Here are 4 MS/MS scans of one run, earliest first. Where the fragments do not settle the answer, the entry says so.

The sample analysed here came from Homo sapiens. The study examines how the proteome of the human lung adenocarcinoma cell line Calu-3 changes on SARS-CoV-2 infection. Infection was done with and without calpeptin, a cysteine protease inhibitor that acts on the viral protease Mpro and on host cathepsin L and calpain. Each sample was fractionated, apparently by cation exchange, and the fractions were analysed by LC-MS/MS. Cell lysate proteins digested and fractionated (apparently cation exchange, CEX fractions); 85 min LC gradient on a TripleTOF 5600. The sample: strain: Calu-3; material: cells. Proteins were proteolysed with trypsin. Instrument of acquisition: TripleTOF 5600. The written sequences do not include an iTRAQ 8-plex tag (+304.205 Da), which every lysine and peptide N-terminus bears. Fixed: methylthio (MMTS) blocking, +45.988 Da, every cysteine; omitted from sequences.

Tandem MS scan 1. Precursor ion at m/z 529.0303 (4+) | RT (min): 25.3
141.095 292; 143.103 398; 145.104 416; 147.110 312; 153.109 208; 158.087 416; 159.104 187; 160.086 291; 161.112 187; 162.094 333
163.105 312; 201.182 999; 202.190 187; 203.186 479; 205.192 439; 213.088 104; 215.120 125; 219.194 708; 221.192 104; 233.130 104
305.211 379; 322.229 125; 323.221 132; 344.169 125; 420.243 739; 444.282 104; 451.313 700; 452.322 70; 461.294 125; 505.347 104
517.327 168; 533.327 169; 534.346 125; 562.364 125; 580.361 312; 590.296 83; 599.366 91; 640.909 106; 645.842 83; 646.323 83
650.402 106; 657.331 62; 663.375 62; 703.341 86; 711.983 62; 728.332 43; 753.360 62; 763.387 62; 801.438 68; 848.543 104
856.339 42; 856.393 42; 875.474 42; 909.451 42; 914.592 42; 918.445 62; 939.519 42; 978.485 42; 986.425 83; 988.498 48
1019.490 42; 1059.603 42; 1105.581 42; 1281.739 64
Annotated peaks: b1 at 420.243 | y1 at 451.313 | b2 at 533.327 | y2-18 at 562.364 | y2 at 580.361 | b8^2 at 645.842
Candidate peptides:
- DLQTRDEQNEEK - 0.70
- another sequence or form - 0.30
Observed mass: 2112.092 Da

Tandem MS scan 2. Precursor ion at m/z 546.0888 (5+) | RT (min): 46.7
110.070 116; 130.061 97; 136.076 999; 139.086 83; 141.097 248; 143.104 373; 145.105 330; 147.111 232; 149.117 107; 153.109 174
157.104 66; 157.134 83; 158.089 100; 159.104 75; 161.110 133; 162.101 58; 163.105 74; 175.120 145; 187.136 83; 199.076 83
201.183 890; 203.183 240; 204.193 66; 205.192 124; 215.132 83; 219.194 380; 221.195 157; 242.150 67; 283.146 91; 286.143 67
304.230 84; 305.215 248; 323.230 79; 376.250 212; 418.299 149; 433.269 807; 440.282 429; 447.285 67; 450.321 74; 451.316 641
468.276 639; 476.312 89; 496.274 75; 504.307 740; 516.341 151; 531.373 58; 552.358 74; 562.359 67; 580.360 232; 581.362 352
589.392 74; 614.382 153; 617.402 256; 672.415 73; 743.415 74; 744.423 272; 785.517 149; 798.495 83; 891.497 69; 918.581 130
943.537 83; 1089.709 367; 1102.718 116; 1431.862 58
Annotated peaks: imm(H) at 110.070 | imm(Y) at 136.076 | b1 at 376.250 | y1 at 451.316 | a2 at 476.312 | b2 at 504.307 | y2 at 614.382 | y3 at 743.415
Candidate peptides:
- AQMCPKHGTDFLEYK - 0.45
- another sequence or form - 0.55
Observed mass: 2725.408 Da

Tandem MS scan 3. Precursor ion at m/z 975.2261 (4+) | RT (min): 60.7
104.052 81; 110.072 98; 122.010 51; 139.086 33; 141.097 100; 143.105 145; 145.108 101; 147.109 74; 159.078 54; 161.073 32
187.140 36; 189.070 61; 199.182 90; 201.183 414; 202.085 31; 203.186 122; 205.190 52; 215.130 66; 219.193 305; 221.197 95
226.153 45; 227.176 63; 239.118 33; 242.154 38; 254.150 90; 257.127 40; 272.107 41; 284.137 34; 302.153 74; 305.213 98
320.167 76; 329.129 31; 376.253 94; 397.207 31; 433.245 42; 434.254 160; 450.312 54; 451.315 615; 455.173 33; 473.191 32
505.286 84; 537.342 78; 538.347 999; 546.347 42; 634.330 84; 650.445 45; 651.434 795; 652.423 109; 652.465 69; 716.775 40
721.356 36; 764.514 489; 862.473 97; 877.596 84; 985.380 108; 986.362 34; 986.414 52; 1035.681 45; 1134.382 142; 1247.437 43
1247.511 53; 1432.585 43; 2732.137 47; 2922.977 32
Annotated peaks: imm(M) at 104.052 | imm(H) at 110.072 | GM-28 internal at 161.073 | GM internal at 189.070 | LL-28 internal at 199.182 | LL internal at 227.176 | tag ion at 305.213 | b1 at 434.254 | y1 at 451.315 | b2 at 505.286 | y2 at 538.347 | b3 at 634.330 | y3 at 651.434 | b4 at 721.356 | y4 at 764.514 | y5 at 877.596 | b6 at 985.380 | y7 at 1035.681 | b7 at 1134.382 | b24 at 2732.137
Candidate peptides:
- EAESCDCLQGFQLTHSLGGGTGSGMGTLLISK - 0.75
- EAESCDCLQGFQLTHSLGGGTGSGMGTLLLSK - 0.15
Observed mass: 3896.875 Da

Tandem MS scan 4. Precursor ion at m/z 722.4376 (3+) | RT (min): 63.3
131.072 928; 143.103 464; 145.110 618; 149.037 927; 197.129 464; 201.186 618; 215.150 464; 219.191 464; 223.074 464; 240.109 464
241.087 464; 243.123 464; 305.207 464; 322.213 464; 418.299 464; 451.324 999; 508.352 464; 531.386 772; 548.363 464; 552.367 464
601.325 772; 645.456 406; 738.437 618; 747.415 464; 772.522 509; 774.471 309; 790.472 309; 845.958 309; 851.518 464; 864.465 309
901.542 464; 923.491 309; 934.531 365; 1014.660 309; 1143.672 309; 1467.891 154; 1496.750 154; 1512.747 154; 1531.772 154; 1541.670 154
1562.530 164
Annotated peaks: b1 at 418.299 | y1 at 451.324 | y2 at 508.352 | b2 at 531.386 | y4 at 738.437 | b4 at 772.522 | y5 at 851.518
Candidate peptides:
- LLLQQLEATLETGK - 0.85
- another sequence or form - 0.15
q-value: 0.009; Observed mass: 2164.291 Da; Order not shown by the fragments: L3-Q4, Q5-T9, E11-T12